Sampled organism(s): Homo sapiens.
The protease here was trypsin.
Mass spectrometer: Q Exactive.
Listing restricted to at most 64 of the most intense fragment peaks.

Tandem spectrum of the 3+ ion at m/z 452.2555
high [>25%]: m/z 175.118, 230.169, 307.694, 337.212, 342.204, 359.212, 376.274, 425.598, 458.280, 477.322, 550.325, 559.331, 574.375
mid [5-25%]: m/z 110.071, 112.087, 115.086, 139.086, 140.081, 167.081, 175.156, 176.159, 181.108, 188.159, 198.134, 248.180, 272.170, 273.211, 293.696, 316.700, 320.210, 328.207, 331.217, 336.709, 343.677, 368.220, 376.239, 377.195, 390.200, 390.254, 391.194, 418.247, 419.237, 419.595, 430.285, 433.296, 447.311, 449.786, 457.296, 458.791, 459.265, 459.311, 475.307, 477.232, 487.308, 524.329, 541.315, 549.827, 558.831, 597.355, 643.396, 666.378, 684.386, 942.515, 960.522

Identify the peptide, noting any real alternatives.
[+229.1629]-EVRS[+79.9663]PTK[+229.1629]
How sure: very strong
Next best: none in contention

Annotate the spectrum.
- tag ion, 230.169
- y1+, 376.274
- b1+, 359.212
- b3++, 307.694
- b4-H3PO4++, 342.204
- y3+, 574.375
- y2+, 477.322
- b2+, 458.280
- imm R-NH3, 112.087
- p-H3PO4+++, 419.595
- a1+, 331.217
- y2-H2O+, 459.311
- b3-NH3+, 597.355
- y4-H3PO4+, 643.396
- a2+, 430.285
- b4++, 391.194
- y6-H3PO4++, 449.786